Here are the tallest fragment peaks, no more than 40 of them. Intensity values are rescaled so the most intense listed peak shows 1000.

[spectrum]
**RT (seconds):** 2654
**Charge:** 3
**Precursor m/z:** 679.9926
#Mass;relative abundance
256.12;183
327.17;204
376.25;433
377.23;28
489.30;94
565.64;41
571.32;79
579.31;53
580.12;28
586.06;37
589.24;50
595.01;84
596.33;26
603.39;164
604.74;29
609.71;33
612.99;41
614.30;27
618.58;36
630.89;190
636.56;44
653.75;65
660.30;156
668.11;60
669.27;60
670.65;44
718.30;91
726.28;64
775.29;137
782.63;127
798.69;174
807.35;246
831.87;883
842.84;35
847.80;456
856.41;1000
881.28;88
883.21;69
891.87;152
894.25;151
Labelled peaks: 376.25 = y1 +K(tmt) | 489.30 = y2 +L | 603.39 = y3 +N | 856.41 = y12++ | 891.87 = y13++ +A | 595.01 = y13+++ | 256.12 = b3 +(ac)-AAA | 327.17 = b4 +A | 653.75 = b12++ | 718.30 = b13++ +E | 775.29 = b14++ +N | 831.87 = b15++ +L | 842.84 = y13-H3PO4++ | 604.74 = b12-H3PO4++ | 669.27 = b13-H3PO4++ | 726.28 = b14-H3PO4++ | 377.23 = y1 iso1
Possible sequences:
- (ac)-AAAAPDSRVS(ph)EEENLK(tmt)	fairly confident, 95%
Modified residues: acetylation on the N-terminus, phosphorylation on S10 and a TMT 6/10/11-plex tag on K16
Elemental formula: C79[13C]4H138N22[15N]O34P
Calculated monoisotopic mass: 2036.9619 Da
Mass error: -2.9 ppm
Backbone bonds with an ion: 6 of 15
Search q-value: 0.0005
Protein: RRP15-like protein (RRP15, Q9Y3B9)
Location: 2-17
Species: Homo sapiens

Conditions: Sample organism: Homo sapiens. Recorded for this sample: strain: HEK293T; material: cells; extract: phosphopeptide enrichment (Fe-NTA); fraction: 2. Protease used: trypsin. Fragmentation was carried out by CID, with Orbitrap Fusion Lumos as the instrument. Expect fragment mass errors of up to 0.5 m/z.